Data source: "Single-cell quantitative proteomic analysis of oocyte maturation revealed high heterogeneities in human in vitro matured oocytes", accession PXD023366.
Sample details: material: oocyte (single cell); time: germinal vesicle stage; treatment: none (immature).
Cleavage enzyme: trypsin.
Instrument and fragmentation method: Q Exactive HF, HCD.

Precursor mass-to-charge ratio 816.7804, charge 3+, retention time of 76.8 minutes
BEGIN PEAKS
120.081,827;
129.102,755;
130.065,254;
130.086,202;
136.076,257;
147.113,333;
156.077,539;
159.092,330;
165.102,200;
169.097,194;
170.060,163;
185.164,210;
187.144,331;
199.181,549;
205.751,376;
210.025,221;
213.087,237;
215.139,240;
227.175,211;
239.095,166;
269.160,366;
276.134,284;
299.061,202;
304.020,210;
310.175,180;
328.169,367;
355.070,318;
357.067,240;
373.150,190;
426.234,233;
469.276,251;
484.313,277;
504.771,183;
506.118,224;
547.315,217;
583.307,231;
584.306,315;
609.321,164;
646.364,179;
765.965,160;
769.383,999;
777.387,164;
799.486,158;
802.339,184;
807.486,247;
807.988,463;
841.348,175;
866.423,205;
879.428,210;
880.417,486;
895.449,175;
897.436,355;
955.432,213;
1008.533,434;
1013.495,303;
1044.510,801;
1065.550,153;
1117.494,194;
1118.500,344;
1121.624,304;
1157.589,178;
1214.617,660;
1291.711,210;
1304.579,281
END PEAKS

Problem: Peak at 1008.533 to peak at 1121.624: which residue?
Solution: The residue matching the gap of 113.091 is leucine or isoleucine (L/I), residue mass 113.084.

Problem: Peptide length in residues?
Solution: It has 23 residues.

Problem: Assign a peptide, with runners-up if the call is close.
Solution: LIKEPAPDSGLLGLFQGQN[Deamidated]SLLH
Assignment confidence: 98%

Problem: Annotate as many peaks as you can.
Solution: imm F (120.081), y1 (156.077), internal-PA (169.097), a2 (199.181), internal-PD (213.087), b2 (227.175), y2 (269.160), internal-FQ (276.134), internal-KEPA (426.234), y4 (469.276), b4 (484.313), b10++ (504.771), internal-PDSGLL (583.307), y5 (584.306), b13++ (646.364), y7 (769.383), y8-H2O (879.428), y8-NH3 (880.417), y8 (897.436), b10 (1008.533), y9 (1044.510), b11 (1121.624), y10 (1157.589), y11 (1214.617), b13 (1291.711)

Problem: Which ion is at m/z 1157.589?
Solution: m/z 1157.589 is labelled y10, which refers to the last 10 residues (LFQGQNSLLH), charge 1+.

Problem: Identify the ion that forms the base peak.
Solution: The ion observed at m/z 769.383 is y7. It represents the last 7 residues (GQNSLLH), charge 1+.

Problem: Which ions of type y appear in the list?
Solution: y1, y2, y4, y5, y7, y8, y9, y10 and y11.

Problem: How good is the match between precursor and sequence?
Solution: A theoretical m/z of 816.7760 puts the error at +5.4 ppm.